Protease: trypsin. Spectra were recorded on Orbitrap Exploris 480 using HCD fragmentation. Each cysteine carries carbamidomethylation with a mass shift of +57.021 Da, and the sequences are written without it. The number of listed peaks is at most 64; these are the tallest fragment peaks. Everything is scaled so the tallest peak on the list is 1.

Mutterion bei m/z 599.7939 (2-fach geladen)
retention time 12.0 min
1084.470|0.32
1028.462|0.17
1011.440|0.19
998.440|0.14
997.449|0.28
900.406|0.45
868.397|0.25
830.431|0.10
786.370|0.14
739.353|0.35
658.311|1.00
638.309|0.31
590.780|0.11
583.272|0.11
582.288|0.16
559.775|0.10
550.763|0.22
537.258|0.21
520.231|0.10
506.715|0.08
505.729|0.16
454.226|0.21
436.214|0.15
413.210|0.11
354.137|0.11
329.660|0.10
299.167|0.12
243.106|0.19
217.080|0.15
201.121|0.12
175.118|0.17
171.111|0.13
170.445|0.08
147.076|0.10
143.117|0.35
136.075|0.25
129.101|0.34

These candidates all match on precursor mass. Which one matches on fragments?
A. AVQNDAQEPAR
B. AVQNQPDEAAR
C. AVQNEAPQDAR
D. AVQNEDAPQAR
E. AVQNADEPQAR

Selected: B, AVQNQPDEAAR. Match counts for b and y ions: 7 for A, 9 for B, 7 for C, 7 for D and 7 for E.

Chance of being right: 99%
Peaks accounted for: 658.311 -> y6; 900.406 -> y8; 143.117 -> a2; 638.309 -> b6; 1011.440 -> y9-NH3; 243.106 -> int. QN; 1028.462 -> y9; 175.118 -> y1; 505.729 -> y9-H2O(2+); 786.370 -> y7; 171.111 -> b2; 299.167 -> b3; 590.780 -> prec-H2O(2+); 413.210 -> b4; 329.660 -> y6(2+)